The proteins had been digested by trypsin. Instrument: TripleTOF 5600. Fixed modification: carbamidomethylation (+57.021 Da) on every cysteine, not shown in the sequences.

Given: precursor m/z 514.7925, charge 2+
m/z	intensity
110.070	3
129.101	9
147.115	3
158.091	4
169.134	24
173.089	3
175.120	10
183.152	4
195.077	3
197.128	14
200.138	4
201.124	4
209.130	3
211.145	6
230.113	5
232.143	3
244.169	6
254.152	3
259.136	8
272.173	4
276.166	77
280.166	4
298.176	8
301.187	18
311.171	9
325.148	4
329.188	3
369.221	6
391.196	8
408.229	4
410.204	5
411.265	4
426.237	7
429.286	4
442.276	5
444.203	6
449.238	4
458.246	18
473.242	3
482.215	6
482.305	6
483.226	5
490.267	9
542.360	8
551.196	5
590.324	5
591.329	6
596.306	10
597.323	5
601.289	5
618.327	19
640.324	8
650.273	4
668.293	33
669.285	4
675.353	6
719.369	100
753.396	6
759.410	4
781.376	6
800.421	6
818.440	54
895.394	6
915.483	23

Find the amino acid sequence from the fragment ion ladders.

The neutral mass is 1027.570 Da for the 2+ precursor at m/z 514.7925.

The y ions, taken from the C-terminus, build up from water plus a proton (19.018):
y1 175.120: +156.102 = R
y2 276.166: +101.046 = T
y3 391.196: +115.030 = D
y4 490.267: +99.071 = V
y5 618.327: +128.060 = Q
y6 719.369: +101.042 = T
y7 818.440: +99.071 = V
y8 915.483: +97.043 = P
What remains between the final y ion and the whole peptide (MH+)? 113.09 = L/I

For the b series, read from the N-terminus and start from a proton (1.007):
b2 211.145: +210.138 = possibly L/I + P (order not shown)
b4 411.265: +200.120 = possibly L/I + S, or T + V (order not shown)

The peptide that matches is IPVTQVDTR, with a calculated mass of 1027.566 Da. The ladders do not distinguish L from I.

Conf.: near certain
Assigned peaks: 158.091: y1-NH3; 169.134: int PV-CO; 175.120: y1; 183.152: a2; 197.128: int PV; 201.124: int VT; 211.145: b2; 230.113: int TQ; 259.136: y2-NH3; 276.166: y2; 280.166: int PVT-H2O; 298.176: int PVT; 391.196: y3; 411.265: b4; 426.237: int PVTQ; 449.238: y8-H2O^2; 458.246: y8^2; 473.242: y4-NH3; 490.267: y4; 601.289: y5-NH3; 618.327: y5; 719.369: y6; 800.421: y7-H2O; 818.440: y7; 915.483: y8